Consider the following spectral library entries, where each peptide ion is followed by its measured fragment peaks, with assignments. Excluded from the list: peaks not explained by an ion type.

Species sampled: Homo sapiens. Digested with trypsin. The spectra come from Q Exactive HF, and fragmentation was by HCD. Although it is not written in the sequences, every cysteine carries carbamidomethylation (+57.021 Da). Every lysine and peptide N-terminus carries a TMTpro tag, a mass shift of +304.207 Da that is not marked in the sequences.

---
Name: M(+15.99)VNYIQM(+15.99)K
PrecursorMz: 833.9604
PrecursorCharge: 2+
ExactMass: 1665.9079
productMz: [305.214,433.310,451.320,452.251,487.320,523.324,534.358,551.319,598.357,601.363,662.417,665.361,709.392,726.416,764.427,775.500,800.432,801.963,828.426,839.497,877.511,913.517,938.564,941.510,1005.570,1052.607,1069.575,1116.607,1151.679]
h: [71.80,46.15,84.04,52.12,31.10,15.04,66.31,20.10,24.72,58.74,88.24,23.57,11.11,34.45,83.17,47.45,24.52,100.00,51.30,13.57,78.29,13.47,20.46,32.37,51.60,34.02,13.68,11.42,17.04]
label: ["whole tag","y1-H2O","y1","b1","b2-CH4SO","a2","y2-CH4SO","b2","y2","b3-CH4SO","y3-CH4SO","b3","y3-NH3","y3","b4-CH4SO","y4-CH4SO","a4","parent-CH4SO^2","b4","y4","b5-CH4SO","a5","y5-CH4SO","b5","b6-CH4SO","y6-CH4SO","b6","y6","y7-CH4SO"]
Match probability: 99%